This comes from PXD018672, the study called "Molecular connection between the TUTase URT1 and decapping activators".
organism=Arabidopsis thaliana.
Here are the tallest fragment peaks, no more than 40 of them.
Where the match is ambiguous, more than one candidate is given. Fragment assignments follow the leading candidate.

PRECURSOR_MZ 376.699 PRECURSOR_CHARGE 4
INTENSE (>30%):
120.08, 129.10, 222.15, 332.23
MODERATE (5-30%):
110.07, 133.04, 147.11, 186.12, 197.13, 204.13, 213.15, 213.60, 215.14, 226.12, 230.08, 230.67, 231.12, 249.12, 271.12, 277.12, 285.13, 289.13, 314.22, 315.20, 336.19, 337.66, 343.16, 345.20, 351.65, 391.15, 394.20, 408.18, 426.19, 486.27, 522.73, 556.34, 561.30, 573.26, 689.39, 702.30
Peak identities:
120.08: F immonium
129.10: y1-H2O
332.23: y3
222.15: y4-NH3++
204.13: y2
689.39: y7
426.19: b3
230.67: y4++
110.07: H immonium
702.30: b5
351.65: b5++
133.04: a1
522.73: b9++
277.12: internal-FE
249.12: internal-FE-CO
315.20: y3-NH3
345.20: y7++
271.12: b2-H2O
289.13: b2
314.22: y3-H2O
186.12: y2-H2O
147.11: y1
573.26: b4
343.16: internal-IGGD
285.13: internal-HF
336.19: y7-H2O++
230.08: internal-GGD
213.60: b3++
Candidate: C(+57.02)KHFEIGGDKKGK
Estimated confidence: firm, 99%
Modified residues: carbamidomethylation on C1
Elemental formula: C65H106N20O19S
Calculated mass: 1502.7664 Da
Explained intensity: 81%
Bonds covered: 9 of 12